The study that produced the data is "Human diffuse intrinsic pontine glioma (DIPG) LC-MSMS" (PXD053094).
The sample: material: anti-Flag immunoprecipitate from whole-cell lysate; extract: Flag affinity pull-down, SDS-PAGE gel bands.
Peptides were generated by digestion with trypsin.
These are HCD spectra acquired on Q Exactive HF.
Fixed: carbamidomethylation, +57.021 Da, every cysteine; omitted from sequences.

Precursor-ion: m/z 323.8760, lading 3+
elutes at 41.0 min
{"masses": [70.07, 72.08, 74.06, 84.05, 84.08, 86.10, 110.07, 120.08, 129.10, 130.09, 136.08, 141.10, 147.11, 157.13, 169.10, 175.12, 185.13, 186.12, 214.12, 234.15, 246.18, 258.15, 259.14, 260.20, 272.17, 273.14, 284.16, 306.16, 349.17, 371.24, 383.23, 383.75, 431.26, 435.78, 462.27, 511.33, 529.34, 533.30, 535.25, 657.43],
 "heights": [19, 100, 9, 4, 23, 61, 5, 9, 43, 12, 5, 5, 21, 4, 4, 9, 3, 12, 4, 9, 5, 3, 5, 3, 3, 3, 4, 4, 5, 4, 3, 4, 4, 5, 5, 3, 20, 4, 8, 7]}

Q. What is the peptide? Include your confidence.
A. VNVKPSVVK (prob. 0.99)

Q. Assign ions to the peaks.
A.
147.11 y1 +K
74.06 y1²⁺
246.18 y2 +V
529.34 y5 +PSV
657.43 y6 +K
435.78 y8²⁺ +NV
214.12 b2 +VN
129.10 y1-H2O
130.09 y1-NH3
511.33 y5-H2O
186.12 a2
284.16 int PSV
383.23 int PSVV
70.07 Imm-P
72.08 Imm-V
84.08 Imm-K-NH3

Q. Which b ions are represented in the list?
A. b2.

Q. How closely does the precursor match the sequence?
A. The computed m/z is 323.8746; the error is therefore +4.4 ppm.

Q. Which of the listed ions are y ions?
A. y1, y2, y5, y6 and y8.

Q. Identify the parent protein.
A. Zinc finger CCCH domain-containing protein 11A (ZC3H11A, O75152), residues 651 to 659.